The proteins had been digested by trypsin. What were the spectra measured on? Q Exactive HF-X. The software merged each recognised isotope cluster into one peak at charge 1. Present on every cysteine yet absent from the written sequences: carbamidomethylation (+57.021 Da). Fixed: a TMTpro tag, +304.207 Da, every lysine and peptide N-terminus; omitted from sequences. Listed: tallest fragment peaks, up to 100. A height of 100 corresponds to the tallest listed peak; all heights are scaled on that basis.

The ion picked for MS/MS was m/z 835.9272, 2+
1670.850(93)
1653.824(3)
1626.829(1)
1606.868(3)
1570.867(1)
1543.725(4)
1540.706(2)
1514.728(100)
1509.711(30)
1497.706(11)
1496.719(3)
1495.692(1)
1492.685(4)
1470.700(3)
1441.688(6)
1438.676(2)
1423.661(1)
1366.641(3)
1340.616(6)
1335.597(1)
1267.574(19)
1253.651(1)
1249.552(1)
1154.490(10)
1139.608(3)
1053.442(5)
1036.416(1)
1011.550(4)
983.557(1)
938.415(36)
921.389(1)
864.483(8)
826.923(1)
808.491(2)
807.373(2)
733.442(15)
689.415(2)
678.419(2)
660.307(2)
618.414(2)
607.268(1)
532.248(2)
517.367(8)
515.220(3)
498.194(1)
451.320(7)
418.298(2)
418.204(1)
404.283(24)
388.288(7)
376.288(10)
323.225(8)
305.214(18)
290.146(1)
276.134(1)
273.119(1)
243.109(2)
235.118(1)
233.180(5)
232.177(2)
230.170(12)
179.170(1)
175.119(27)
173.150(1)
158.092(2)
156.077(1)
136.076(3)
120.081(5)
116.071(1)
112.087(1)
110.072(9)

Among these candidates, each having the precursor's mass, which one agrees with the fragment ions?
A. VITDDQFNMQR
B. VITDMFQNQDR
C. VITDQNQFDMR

Answer: B (VITDMFQNQDR). b and y ions with a match: 10 for A, 18 for B and 10 for C.

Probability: 0.99
Peak assignments: 112.09 (R-NH3 immonium), 120.08 (F immonium), 158.09 (y1-NH3), 175.12 (y1), 273.12 (y2-NH3), 290.15 (y2), 305.21 (whole tag), 376.29 (a1), 404.28 (b1), 418.20 (y3), 515.22 (y4-NH3), 517.37 (b2), 532.25 (y4), 618.41 (b3), 660.31 (y5), 733.44 (b4), 807.37 (y6), 826.92 (precursor-H2O++), 864.48 (b5), 921.39 (y7-NH3), 938.42 (y7), 983.56 (a6), 1011.55 (b6), 1036.42 (y8-NH3), 1053.44 (y8), 1139.61 (b7), 1154.49 (y9), 1249.55 (y10-H2O), 1253.65 (b8), 1267.57 (y10), 1670.85 (precursor)